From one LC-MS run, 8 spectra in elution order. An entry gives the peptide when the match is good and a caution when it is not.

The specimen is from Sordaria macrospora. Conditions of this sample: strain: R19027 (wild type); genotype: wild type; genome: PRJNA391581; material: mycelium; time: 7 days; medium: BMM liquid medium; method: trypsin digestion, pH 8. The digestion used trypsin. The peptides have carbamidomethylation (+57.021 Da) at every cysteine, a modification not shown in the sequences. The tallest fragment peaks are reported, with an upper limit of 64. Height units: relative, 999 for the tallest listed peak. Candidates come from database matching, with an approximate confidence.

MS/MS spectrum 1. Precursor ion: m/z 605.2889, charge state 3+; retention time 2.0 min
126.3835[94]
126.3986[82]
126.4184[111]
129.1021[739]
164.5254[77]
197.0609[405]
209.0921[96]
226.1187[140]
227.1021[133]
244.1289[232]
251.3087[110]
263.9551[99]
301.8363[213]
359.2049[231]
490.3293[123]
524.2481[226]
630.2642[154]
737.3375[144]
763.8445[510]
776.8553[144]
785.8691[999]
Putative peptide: KDPTLPAKEHGNEPSR plus a calcium ion in place of two protons (+37.947 Da), site not determined (low, 40%); or something else (low, 60%)
Annotation:
mz,ion
226.1187,b2-18
227.1021,b2-17
244.1289,b2
359.2049,y3
524.2481,y14^3
630.2642,y11^2
737.3375,y13^2
776.8553,b14^2
785.8691,y14^2

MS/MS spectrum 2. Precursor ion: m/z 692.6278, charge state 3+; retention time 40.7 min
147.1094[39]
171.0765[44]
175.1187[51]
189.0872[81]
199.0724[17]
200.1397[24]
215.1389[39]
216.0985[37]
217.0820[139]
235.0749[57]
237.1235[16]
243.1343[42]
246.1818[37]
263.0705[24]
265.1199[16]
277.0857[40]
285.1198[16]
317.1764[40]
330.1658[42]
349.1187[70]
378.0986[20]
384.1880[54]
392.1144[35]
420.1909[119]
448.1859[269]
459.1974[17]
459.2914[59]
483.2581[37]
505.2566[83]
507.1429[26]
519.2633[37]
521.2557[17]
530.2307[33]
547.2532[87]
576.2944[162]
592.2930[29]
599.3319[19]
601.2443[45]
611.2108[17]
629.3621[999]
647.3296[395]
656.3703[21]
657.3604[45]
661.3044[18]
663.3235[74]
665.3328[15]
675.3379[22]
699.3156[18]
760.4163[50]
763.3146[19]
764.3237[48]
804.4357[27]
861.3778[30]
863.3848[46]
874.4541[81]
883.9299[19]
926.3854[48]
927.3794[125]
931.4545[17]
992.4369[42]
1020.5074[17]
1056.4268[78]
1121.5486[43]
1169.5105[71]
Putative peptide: SHM(ox)AFENTS(ph)TNIAAAQMR (very low, 35%); or S(ph)HM(ox)AFENTSTNIAAAQMR (very low, 20%); or SHM(ox)AFENT(ph)STNIAAAQMR (very low, 20%); or SHM(ox)AFENTST(ph)NIAAAQMR (very low, 5%); or something else (very low, 20%)
Source protein: UTP--glucose-1-phosphate uridylyltransferase (SMACR_04810, A0A8S8ZWD4)
Annotation for the leading candidate:
mz,ion
175.1187,y1
505.2566,y4
576.2944,y5
647.3296,y6
760.4163,y7
874.4541,y8
926.3854,y16^2

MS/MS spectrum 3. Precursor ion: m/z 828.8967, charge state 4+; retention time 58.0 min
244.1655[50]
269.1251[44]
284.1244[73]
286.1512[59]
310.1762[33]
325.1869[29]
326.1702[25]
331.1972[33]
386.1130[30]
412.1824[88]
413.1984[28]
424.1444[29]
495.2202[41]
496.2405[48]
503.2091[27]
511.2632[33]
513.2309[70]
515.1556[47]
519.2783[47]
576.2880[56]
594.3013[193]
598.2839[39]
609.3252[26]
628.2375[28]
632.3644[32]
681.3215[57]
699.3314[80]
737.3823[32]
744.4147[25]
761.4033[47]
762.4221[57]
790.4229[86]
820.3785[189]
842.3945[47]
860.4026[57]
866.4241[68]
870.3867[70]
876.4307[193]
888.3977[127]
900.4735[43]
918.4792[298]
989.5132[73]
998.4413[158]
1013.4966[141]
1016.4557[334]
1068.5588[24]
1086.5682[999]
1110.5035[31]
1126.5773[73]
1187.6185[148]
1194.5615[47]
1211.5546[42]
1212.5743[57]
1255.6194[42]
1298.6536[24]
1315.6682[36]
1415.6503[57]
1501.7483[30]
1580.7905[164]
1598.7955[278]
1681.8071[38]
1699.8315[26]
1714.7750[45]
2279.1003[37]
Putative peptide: ERPQT(ph)PVQPVSEGQTPGEQTPIDELTSSPK (very high, 98%)
Calculated mass: 3311.5559 Da
Source protein: BTB domain-containing protein (SMACR_07310, A0A8S8ZHR1)
Annotation:
mz,ion
244.1655,y2
269.1251,b2-17
284.1244,internal-PGE
286.1512,b2
325.1869,internal-PVQ
326.1702,internal-PID
331.1972,y3
412.1824,internal-PGEQ
511.2632,b4
513.2309,internal-PGEQT
519.2783,y5
598.2839,b10-17^2
632.3644,y6
761.4033,y7
790.4229,b7-98
860.4026,a7
870.3867,b7-18
876.4307,y8
888.3977,b7
918.4792,b8-98
989.5132,y9
998.4413,b8-18
1016.4557,b8
1068.5588,y10-18
1086.5682,y10
1187.6185,y11
1194.5615,b10-18
1212.5743,b10
1298.6536,y12-17
1315.6682,y12
1501.7483,y14
1580.7905,y15-18
1598.7955,y15
1681.8071,y16-18
1699.8315,y16
1714.7750,b15
2279.1003,y22-18

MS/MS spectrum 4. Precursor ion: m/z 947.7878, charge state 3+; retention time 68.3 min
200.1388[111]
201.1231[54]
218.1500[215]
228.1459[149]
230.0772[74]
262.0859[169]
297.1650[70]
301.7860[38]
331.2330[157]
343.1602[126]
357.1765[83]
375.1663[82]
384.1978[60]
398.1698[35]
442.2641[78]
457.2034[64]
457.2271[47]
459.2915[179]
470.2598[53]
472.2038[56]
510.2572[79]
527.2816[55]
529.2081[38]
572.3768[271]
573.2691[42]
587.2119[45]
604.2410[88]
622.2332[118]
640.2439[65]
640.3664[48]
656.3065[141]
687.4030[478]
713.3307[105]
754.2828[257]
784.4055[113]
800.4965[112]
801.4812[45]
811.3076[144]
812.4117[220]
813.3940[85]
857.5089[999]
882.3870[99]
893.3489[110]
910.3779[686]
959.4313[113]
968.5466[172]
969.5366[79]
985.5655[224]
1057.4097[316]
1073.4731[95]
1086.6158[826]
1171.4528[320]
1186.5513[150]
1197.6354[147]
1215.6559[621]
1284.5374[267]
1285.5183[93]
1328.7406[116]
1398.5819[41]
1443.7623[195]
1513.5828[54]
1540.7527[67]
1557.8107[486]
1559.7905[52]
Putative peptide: RAS(ph)SSANGVM(ox)NINDLETQGIDLQIAK (low, 60%); or RASS(ph)SANGVM(ox)NINDLETQGIDLQIAK (very low, 30%); or RASSS(ph)ANGVM(ox)NINDLETQGIDLQIAK (very low, 10%)
Source protein: Uncharacterized protein (SMACR_00711, A0A8S8ZSX0)
Annotation for the leading candidate:
mz,ion
200.1388,y2-18
201.1231,y2-17
218.1500,y2
228.1459,b2
230.0772,internal-ND
262.0859,internal-M(ox)N
297.1650,b3-98
331.2330,y3
343.1602,internal-IND
357.1765,internal-DLQ
375.1663,internal-M(ox)NI
384.1978,b4-98
442.2641,y4-17
457.2034,internal-NIND
459.2915,y4
470.2598,internal-IDLQ
472.2038,internal-NDLE
529.2081,b10^2
572.3768,y5
622.2332,b6-18
640.2439,b6
656.3065,b7-98
687.4030,y6
713.3307,b8-98
754.2828,b7
811.3076,b8
857.5089,y8
882.3870,a9
893.3489,b9-17
910.3779,b9
959.4313,b10-98
968.5466,y9-17
985.5655,y9
1057.4097,b10
1073.4731,b11-98
1086.6158,y10
1171.4528,b11
1186.5513,b12-98
1197.6354,y11-18
1215.6559,y11
1284.5374,b12
1328.7406,y12
1398.5819,b13
1443.7623,y13
1557.8107,y14

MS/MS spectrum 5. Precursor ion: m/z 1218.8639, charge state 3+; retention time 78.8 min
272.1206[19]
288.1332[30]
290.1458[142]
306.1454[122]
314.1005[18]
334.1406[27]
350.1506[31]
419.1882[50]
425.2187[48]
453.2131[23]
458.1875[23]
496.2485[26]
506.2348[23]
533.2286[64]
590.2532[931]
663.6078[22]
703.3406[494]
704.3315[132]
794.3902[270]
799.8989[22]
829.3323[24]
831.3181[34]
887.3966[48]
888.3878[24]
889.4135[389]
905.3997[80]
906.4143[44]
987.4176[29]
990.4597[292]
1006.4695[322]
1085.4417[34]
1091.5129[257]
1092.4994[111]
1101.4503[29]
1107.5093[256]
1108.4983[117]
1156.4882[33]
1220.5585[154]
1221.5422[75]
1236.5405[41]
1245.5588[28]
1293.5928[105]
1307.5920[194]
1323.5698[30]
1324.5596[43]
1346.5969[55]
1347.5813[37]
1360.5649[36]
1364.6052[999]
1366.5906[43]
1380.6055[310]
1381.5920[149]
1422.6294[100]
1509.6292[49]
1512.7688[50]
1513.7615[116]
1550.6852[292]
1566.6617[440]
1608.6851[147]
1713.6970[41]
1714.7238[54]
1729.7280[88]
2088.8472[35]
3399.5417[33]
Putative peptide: no confident match

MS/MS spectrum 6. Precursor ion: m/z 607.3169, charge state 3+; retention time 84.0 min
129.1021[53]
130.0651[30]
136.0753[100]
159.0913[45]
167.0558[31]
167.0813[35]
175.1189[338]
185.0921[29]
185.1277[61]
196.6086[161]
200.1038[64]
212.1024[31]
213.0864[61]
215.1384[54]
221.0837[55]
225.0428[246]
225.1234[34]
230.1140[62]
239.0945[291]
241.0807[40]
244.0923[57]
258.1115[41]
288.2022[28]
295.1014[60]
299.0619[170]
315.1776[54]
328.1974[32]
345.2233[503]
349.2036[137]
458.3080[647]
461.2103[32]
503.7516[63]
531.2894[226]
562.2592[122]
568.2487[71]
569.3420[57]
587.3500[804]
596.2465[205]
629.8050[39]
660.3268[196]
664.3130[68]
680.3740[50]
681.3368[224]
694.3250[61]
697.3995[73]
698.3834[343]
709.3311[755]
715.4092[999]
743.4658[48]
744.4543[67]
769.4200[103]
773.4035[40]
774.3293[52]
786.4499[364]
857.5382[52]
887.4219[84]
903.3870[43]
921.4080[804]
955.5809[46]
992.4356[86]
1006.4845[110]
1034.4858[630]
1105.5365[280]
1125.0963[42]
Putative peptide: FD(-h2o)VDHLPDLAQELGIR (low, 45%); or FDVD(-h2o)HLPDLAQELGIR (low, 45%); or something else (very low, 10%)
Source protein: Thioredoxin domain-containing protein (SMACR_04684, A0A8S8ZNI7)
Annotation for the leading candidate:
mz,ion
175.1189,y1
185.0921,internal-PD-28
185.1277,internal-LA
200.1038,internal-AQ
213.0864,internal-PD
288.2022,y2
328.1974,y3-17
345.2233,y3
349.2036,y6-18^2
458.3080,y4
461.2103,b8^2
568.2487,a5
569.3420,y5-18
587.3500,y5
596.2465,b5
681.3368,a6
697.3995,y6-18
698.3834,y6-17
709.3311,b6
715.4092,y6
769.4200,y7-17
786.4499,y7
921.4080,b8
1034.4858,b9
1105.5365,b10

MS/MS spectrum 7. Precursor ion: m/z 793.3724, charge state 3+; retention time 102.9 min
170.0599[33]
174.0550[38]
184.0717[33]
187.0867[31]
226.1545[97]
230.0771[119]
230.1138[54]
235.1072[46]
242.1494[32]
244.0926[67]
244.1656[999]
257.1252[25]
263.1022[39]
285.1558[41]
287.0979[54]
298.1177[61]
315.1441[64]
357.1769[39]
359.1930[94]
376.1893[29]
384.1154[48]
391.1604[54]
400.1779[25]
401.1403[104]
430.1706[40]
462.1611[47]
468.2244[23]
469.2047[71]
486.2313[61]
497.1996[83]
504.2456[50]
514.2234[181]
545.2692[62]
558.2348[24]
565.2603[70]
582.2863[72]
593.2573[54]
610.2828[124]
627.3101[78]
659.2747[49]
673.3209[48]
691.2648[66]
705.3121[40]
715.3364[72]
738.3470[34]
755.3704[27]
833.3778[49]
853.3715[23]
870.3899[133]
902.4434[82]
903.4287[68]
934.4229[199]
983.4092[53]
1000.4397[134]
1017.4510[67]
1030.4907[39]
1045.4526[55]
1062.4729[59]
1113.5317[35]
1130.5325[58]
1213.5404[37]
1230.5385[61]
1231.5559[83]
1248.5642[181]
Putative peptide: NDGNLLQDFIWQTQQW(diox)DPK (very low, 35%); or something else (moderate, 65%)
Annotation:
mz,ion
226.1545,y2-18
230.0771,b2
230.1138,internal-QT
235.1072,internal-DF-28
242.1494,internal-LQ
244.0926,internal-QD
244.1656,y2
257.1252,internal-QQ
263.1022,internal-DF
285.1558,internal-GNL
287.0979,b3
315.1441,internal-WQ
357.1769,internal-LQD
359.1930,y3
384.1154,b4-17
391.1604,internal-QDF
401.1403,b4
462.1611,internal-QW(diox)D
486.2313,a5
497.1996,b5-17
504.2456,internal-LQDF
514.2234,b5
610.2828,b6-17
627.3101,b6
705.3121,y5
738.3470,b7-17
755.3704,b7
833.3778,y6
853.3715,b8-17
870.3899,b8
934.4229,y7
1000.4397,b9-17
1017.4510,b9
1045.4526,y8-17
1062.4729,y8
1113.5317,b10-17
1130.5325,b10
1230.5385,y9-18
1231.5559,y9-17
1248.5642,y9

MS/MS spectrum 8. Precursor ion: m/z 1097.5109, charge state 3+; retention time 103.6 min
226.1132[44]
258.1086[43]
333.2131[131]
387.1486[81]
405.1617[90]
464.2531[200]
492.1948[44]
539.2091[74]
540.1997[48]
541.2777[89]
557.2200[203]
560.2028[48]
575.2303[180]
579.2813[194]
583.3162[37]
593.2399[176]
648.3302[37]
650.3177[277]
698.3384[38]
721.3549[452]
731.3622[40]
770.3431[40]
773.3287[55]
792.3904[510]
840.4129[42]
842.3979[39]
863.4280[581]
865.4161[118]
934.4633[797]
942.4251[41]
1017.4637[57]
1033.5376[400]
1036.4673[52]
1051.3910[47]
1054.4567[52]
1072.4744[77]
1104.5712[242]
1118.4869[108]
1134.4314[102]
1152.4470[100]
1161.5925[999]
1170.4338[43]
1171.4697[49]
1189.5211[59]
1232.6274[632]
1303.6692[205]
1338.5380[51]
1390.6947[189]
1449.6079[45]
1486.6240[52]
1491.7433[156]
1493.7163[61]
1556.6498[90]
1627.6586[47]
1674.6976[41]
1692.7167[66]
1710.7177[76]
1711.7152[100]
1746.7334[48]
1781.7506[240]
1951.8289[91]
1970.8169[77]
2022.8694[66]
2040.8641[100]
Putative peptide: STSESTPT(ph)PTTPAFAATATSAAGAVAAAAADMSVK (moderate, 75%); or STSESTPTPTT(ph)PAFAATATSAAGAVAAAAADMSVK (very low, 15%); or STSESTPTPT(ph)TPAFAATATSAAGAVAAAAADMSVK (very low, 5%)
Source protein: Glucose-6-phosphate 1-epimerase (SMACR_04833, A0A8S8ZRA4)
Annotation for the leading candidate:
mz,ion
258.1086,b3-18
333.2131,y3
387.1486,b4-18
405.1617,b4
464.2531,y4
492.1948,b5
575.2303,b6-18
579.2813,y5
593.2399,b6
650.3177,y6
721.3549,y7
773.3287,b8-98
792.3904,y8
863.4280,y9
934.4633,y10
1033.5376,y11
1051.3910,b10-18
1072.4744,b11-98
1104.5712,y12
1152.4470,b11-18
1161.5925,y13
1232.6274,y14
1303.6692,y15
1338.5380,b13
1390.6947,y16
1491.7433,y17
1556.6498,b15
1710.7177,b17-18
1711.7152,b17-18 iso1
1781.7506,b18-18
2040.8641,b21-18